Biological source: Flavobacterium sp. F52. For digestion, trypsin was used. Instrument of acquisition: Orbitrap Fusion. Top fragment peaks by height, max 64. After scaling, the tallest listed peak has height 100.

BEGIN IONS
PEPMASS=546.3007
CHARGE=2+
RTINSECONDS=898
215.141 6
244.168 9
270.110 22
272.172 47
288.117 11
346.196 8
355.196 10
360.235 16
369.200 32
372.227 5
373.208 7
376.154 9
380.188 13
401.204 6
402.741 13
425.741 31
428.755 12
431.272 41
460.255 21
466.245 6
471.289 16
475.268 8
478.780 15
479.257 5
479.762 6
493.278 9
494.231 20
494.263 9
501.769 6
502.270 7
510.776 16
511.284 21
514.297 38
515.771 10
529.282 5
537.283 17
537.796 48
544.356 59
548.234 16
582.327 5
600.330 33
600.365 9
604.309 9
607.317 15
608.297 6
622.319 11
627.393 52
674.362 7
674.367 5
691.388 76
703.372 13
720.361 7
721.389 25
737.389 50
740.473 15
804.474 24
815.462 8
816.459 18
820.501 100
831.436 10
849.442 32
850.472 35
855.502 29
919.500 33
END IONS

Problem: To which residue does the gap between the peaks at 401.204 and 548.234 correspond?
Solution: Observed difference: 147.030. Matching residue: methionine (M) with oxidation. Residue mass: 147.035.

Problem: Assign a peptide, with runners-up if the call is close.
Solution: ATDLM(+15.99)LAGKR [90%]

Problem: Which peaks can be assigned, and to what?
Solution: 691.39 (y6) | 544.36 (y5) | 627.39 (y6-CH4SO) | 431.27 (y4) | 514.30 (precursor-CH4SO++) | 919.50 (y8) | 855.50 (y8-CH4SO) | 804.47 (y7) | 270.11 (b3-H2O) | 460.26 (y8++) | 537.28 (precursor-H2O++) | 510.78 (y9++) | 360.24 (y3) | 548.23 (b5) | 740.47 (y7-CH4SO) | 478.78 (y9-CH4SO++) | 402.74 (y7++) | 288.12 (b3) | 376.15 (int. DLM(+15.99)) | 346.20 (y6++) | 502.27 (y9-NH3++) | 373.21 (a4) | 401.20 (b4) | 501.77 (y9-H2O++) | 674.37 (y6-NH3)
Likely interfering peptide: EIIHEVQPK, 2+, precursor 546.80. Ions: 471.29 (y4) | 493.28 (b4) | 600.33 (y5) | 622.32 (b5) | 721.39 (b6) | 737.39 (y6) | 849.44 (b7) | 850.47 (y7)